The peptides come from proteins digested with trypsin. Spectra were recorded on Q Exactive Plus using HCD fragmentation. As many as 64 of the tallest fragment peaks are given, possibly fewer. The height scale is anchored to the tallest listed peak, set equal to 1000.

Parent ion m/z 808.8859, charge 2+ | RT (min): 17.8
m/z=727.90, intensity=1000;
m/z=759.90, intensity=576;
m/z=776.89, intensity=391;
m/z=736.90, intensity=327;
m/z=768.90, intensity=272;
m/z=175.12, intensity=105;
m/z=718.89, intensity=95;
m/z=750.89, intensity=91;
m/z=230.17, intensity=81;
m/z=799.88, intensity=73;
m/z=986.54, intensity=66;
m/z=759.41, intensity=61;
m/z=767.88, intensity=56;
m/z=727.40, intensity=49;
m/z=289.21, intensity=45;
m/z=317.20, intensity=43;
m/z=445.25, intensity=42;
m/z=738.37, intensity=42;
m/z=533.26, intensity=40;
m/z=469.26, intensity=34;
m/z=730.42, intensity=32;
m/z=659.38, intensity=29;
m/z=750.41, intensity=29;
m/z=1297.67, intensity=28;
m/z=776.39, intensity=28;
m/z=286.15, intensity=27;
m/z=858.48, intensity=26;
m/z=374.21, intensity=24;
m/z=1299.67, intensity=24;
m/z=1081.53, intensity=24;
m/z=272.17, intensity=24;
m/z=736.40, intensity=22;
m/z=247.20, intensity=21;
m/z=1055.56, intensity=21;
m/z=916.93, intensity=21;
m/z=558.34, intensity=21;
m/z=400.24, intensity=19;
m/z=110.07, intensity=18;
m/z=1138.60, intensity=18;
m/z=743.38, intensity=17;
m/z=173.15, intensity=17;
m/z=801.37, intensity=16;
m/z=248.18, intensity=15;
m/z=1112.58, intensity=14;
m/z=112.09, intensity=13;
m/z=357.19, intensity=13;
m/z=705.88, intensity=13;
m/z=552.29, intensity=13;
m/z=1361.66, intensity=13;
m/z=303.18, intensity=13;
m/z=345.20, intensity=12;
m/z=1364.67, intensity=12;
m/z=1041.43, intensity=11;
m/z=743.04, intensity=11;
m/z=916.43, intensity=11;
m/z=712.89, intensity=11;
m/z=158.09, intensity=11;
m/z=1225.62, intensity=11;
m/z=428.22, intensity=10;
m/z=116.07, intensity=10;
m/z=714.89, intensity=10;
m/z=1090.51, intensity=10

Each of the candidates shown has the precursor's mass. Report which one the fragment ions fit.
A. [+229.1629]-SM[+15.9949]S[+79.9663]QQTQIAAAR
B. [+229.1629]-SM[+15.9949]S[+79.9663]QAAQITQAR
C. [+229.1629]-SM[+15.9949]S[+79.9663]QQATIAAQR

Option C.

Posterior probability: 0.98
Fragment matches: y_1 175.12; y_2 303.18; y_3 374.21; y_4 445.25; y_5 558.34; y_6 659.38; y_7 730.42; y_8 858.48; y_9 986.54; b_1 317.20; y_1-NH3 158.09; y_2-NH3 286.15; y_3-NH3 357.19; y_4-NH3 428.22; y_10-H3PO4 1055.56; b_2-CH4SO 400.24; b_3-H3PO4 533.26; b_7-H2O 1041.43; a_1 289.21; p-H3PO4^2+ 759.90; p-CH4SO^2+ 776.89; p-H2O^2+ 799.88; R-NH3 immonium 112.09; cleaved tag 230.17